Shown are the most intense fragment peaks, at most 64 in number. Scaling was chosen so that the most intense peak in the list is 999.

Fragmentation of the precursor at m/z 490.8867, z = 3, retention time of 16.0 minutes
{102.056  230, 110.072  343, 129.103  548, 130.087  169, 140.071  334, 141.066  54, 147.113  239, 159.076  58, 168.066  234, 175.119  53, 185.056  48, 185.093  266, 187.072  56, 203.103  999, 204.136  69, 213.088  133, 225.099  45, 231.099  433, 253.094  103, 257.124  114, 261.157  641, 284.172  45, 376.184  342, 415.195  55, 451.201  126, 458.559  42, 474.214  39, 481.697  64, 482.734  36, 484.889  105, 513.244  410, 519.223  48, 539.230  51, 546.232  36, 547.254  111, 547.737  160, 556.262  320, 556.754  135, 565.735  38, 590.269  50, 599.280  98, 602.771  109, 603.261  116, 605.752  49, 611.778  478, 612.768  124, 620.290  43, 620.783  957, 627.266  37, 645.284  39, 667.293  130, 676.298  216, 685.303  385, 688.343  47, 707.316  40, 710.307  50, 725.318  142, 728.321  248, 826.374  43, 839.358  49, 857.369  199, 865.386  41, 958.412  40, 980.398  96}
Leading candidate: TEEERTPN(+0.98)HDGGK [confident]
PTMs: deamidation on N8 | Precursor error: +0.0 ppm | Matched intensity: 73% | Bond coverage: 10 of 12 | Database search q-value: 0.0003 | Organism: Mus musculus | Neutral mass: 1469.638 Da | Residues whose order the peaks leave open: E4-R5, P7-N8
Ion assignments:
- 147.113: y1
- 204.136: y2
- 261.157: y3
- 376.184: y4
- 513.244: y5
- 257.124: y5++
- 725.318: y7
- 826.374: y8
- 556.262: y10++
- 620.783: y11++
- 685.303: y12++
- 231.099: b2
- 645.284: b5
- 958.412: b8
- 605.752: b10++
- 129.103: y1-H2O
- 130.087: y1-NH3
- 707.316: y7-H2O
- 482.734: y9-H2O++
- 547.254: y10-H2O++
- 611.778: y11-H2O++
- 676.298: y12-H2O++
- 213.088: b2-H2O
- 728.321: b6-H2O
- 539.230: b9-H2O++
- 203.103: a2
- 484.889: prec-H2O+++
- 225.099: N(+0.98)H-CO internal
- 253.094: N(+0.98)H internal
- 415.195: EER internal
- 102.056: immonium E
- 110.072: immonium H

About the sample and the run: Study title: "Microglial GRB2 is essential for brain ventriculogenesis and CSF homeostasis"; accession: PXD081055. Sample origin: Mus musculus. Recorded for this sample: material: whole brain; genotype: wild type (Grb2 fl/fl control). Digest: trypsin. Tandem mass spectra were obtained on Q Exactive Plus by means of HCD fragmentation.